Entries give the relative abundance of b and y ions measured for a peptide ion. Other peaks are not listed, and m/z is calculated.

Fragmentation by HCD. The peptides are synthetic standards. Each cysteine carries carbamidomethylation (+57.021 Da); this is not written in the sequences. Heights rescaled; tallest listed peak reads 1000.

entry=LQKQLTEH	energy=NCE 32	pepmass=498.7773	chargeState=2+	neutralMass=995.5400
MZ | rel. int. | assignment
:--- | :--- | :---
156.077 | 1000 | y1
242.150 | 550 | b2
285.119 | 120 | y2
378.206 | 200 | y6²⁺
386.167 | 380 | y3
442.235 | 160 | y7²⁺
498.303 | 220 | b4
499.251 | 340 | y4
627.310 | 270 | y5
755.405 | 980 | y6
883.463 | 140 | y7

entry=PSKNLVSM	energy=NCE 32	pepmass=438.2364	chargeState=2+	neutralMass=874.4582
MZ | rel. int. | assignment
:--- | :--- | :---
150.058 | 1000 | y1
185.092 | 90 | b2
237.090 | 970 | y2
270.661 | 60 | b5²⁺
313.187 | 160 | b3
320.195 | 40 | b6²⁺
336.159 | 10 | y3
363.711 | 30 | b7²⁺
427.230 | 160 | b4
540.314 | 290 | b5
639.382 | 200 | b6
691.381 | 40 | y6
726.414 | 50 | b7
778.413 | 110 | y7

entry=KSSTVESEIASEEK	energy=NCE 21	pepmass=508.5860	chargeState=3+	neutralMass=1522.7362
MZ | rel. int. | assignment
:--- | :--- | :---
147.113 | 30 | y1
252.145 | 10 | b5²⁺
276.155 | 50 | y2
282.137 | 60 | y5²⁺
316.666 | 70 | b6²⁺
338.679 | 210 | y6²⁺
360.182 | 50 | b7²⁺
403.201 | 20 | y7²⁺
404.214 | 60 | b4
405.198 | 40 | y3
424.703 | 140 | b8²⁺
446.717 | 110 | y8²⁺
481.245 | 100 | b9²⁺
492.230 | 420 | y4
503.282 | 240 | b5
511.238 | 30 | y9²⁺
516.764 | 60 | b10²⁺
560.280 | 10 | b11²⁺
563.267 | 1000 | y5
632.325 | 280 | b6
676.351 | 480 | y6
689.323 | 10 | b13²⁺
719.357 | 100 | b7
805.394 | 90 | y7
848.400 | 620 | b8
892.426 | 140 | y8
961.484 | 80 | b9
1021.468 | 20 | y9

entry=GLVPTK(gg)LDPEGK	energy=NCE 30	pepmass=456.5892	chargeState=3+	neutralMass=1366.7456
MZ | rel. int. | assignment
:--- | :--- | :---
147.113 | 80 | y1
171.113 | 430 | b2
204.134 | 300 | y2
215.618 | 80 | y4²⁺
270.181 | 110 | b3
333.177 | 40 | y3
430.230 | 870 | y4
501.267 | 60 | y8²⁺
545.257 | 110 | y5
549.793 | 1000 | y9²⁺
599.327 | 180 | y10²⁺
658.341 | 130 | y6
900.479 | 90 | y7
1001.526 | 110 | y8

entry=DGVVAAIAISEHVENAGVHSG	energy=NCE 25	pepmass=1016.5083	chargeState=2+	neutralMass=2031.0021
MZ | rel. int. | assignment
:--- | :--- | :---
272.124 | 170 | b3
300.130 | 610 | y3
371.193 | 120 | b4
442.230 | 280 | b5
456.220 | 220 | y5
513.267 | 720 | b6
626.351 | 410 | b7
641.300 | 220 | y7
697.388 | 670 | b8
703.837 | 90 | y14²⁺
760.379 | 200 | y15²⁺
795.897 | 170 | y16²⁺
810.472 | 280 | b9
831.416 | 320 | y17²⁺
869.411 | 220 | y9
880.950 | 260 | y18²⁺
897.504 | 110 | b10
935.476 | 1000 | b19²⁺
958.995 | 310 | y20²⁺
978.992 | 790 | b20²⁺
1006.470 | 380 | y10
1135.513 | 190 | y11
1163.605 | 120 | b12
1222.545 | 540 | y12
1262.674 | 160 | b13
1335.629 | 300 | y13
1391.717 | 120 | b14
1406.666 | 320 | y14

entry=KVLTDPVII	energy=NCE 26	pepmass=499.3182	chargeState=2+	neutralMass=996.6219
MZ | rel. int. | assignment
:--- | :--- | :---
132.102 | 220 | y1
245.186 | 270 | y2
327.695 | 60 | b6²⁺
341.255 | 10 | b3
377.229 | 30 | b7²⁺
433.771 | 20 | b8²⁺
441.307 | 10 | y4
442.302 | 10 | b4
557.329 | 110 | b5
654.382 | 130 | b6
753.451 | 1000 | b7
866.535 | 360 | b8

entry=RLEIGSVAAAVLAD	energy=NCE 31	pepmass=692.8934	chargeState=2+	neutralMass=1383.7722
MZ | rel. int. | assignment
:--- | :--- | :---
134.045 | 40 | y1
205.082 | 140 | y2
318.166 | 110 | y3
378.224 | 70 | b7²⁺
399.235 | 20 | b3
413.743 | 650 | b8²⁺
417.234 | 20 | y4
449.261 | 1000 | b9²⁺
484.780 | 730 | b10²⁺
512.319 | 30 | b4
534.314 | 120 | b11²⁺
590.856 | 20 | b12²⁺
656.373 | 40 | b6
755.441 | 120 | b7
826.478 | 200 | b8
897.515 | 280 | b9
968.552 | 970 | b10
1067.621 | 720 | b11
1180.705 | 100 | b12

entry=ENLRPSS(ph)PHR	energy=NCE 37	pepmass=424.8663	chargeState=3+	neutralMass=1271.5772
MZ | rel. int. | assignment
:--- | :--- | :---
175.119 | 1000 | y1
205.119 | 240 | y3²⁺
244.093 | 70 | b2
312.178 | 530 | y2
409.231 | 510 | y3
458.711 | 40 | y7²⁺

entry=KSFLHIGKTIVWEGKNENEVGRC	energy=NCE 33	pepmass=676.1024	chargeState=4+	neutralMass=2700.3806
MZ | rel. int. | assignment
:--- | :--- | :---
179.048 | 1000 | y1
216.134 | 36 | b2
246.123 | 18 | y4²⁺
307.176 | 36 | b5²⁺
335.150 | 36 | y2
363.203 | 18 | b3
392.171 | 309 | y3
456.277 | 55 | b8²⁺
476.287 | 73 | b4
491.239 | 327 | y4
506.801 | 109 | b9²⁺
563.343 | 91 | b10²⁺
581.767 | 236 | y10²⁺
612.877 | 91 | b11²⁺
613.346 | 200 | b5
620.282 | 145 | y5
640.320 | 18 | y16³⁺
646.288 | 145 | y11²⁺
659.327 | 18 | y17³⁺
705.916 | 36 | b12²⁺
726.430 | 109 | b6
734.325 | 218 | y6
737.723 | 55 | b19³⁺
739.328 | 436 | y12²⁺
742.708 | 73 | y19³⁺
770.438 | 36 | b13²⁺
783.451 | 36 | b7
788.862 | 182 | y13²⁺
829.425 | 36 | y21³⁺
845.404 | 55 | y14²⁺
858.436 | 127 | y22³⁺
863.368 | 145 | y7
895.928 | 73 | y15²⁺
911.546 | 55 | b8
977.411 | 200 | y8
984.539 | 36 | b17²⁺
988.486 | 36 | y17²⁺
1162.527 | 127 | y10

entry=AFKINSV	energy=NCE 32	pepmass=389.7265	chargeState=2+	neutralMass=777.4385
MZ | rel. int. | assignment
:--- | :--- | :---
118.086 | 590 | y1
205.118 | 410 | y2
219.113 | 440 | b2
319.161 | 110 | y3
347.208 | 100 | b3
432.245 | 50 | y4
460.292 | 210 | b4
560.340 | 1000 | y5
574.335 | 160 | b5
661.367 | 140 | b6
707.409 | 230 | y6